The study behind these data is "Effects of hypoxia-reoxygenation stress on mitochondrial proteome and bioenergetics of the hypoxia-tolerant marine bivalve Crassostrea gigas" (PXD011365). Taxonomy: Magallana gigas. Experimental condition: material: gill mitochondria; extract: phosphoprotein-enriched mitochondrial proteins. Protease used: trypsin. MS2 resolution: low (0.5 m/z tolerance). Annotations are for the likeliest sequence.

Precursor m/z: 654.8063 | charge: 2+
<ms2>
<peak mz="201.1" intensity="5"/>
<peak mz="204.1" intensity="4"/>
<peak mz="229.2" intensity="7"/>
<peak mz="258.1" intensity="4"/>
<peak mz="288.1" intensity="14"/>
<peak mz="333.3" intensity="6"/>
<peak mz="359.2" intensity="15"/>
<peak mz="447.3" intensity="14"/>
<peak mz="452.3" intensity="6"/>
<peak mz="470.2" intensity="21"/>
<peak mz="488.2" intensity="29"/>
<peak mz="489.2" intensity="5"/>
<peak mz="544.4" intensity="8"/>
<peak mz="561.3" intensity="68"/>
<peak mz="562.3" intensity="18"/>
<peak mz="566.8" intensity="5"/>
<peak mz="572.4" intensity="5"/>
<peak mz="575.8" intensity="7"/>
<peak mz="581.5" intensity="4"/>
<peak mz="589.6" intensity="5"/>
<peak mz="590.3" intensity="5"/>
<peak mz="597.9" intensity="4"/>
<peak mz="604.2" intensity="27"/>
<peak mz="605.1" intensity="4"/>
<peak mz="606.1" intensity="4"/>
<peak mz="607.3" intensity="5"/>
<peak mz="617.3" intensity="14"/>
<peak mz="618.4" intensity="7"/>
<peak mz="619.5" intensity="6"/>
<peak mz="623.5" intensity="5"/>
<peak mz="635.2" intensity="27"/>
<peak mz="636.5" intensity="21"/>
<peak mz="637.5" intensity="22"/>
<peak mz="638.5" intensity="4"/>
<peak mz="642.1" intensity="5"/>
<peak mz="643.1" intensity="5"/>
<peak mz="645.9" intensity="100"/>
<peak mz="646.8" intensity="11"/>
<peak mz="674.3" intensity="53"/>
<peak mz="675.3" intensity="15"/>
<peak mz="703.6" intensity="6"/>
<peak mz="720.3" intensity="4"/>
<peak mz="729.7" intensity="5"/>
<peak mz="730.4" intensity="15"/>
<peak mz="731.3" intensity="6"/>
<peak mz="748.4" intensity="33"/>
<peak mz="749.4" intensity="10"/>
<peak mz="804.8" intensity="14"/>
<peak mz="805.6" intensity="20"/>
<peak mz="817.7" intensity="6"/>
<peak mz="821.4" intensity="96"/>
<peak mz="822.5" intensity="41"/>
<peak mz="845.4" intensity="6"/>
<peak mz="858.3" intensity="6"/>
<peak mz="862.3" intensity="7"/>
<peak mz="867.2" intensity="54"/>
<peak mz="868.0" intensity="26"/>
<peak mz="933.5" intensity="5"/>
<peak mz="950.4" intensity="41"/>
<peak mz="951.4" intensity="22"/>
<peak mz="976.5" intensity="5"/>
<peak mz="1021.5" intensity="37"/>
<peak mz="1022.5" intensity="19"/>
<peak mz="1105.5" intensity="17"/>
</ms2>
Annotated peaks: y(2) 204.1; b(3) 288.1; y(3) 333.3; b(4) 359.2; y(4) 447.3; b(5)-H2O 470.2; b(5) 488.2; b(5) M+1 489.2; y(5) 561.3; y(5) M+1 562.3; y(10)^2 575.8; y(11)^2 604.2; a(6) 607.3; b(6)-H2O 617.3; b(6)-H2O M+1 618.4; b(6) 635.2; prec-H2O^2 645.9; y(6) 674.3; y(6) M+1 675.3; a(7) 720.3; b(7)-H2O 730.4; b(7) 748.4; b(7) M+1 749.4; y(7) 821.4; y(7) M+1 822.5; b(8)-NH3 845.4; b(8) 862.3; y(8)-NH3 933.5; y(8) 950.4; y(8) M+1 951.4; b(9) 976.5; y(9) 1021.5; y(9) M+1 1022.5; b(10) 1105.5
Candidate peptides:
* TGEAEFINNEGK, probability 99%
Formula: C55H85N15O22
Matched intensity: 74%
Cleavages seen: 10 of 11
Measured neutral mass: 1307.598 Da
Order not fixed by the main ion series: G11-K12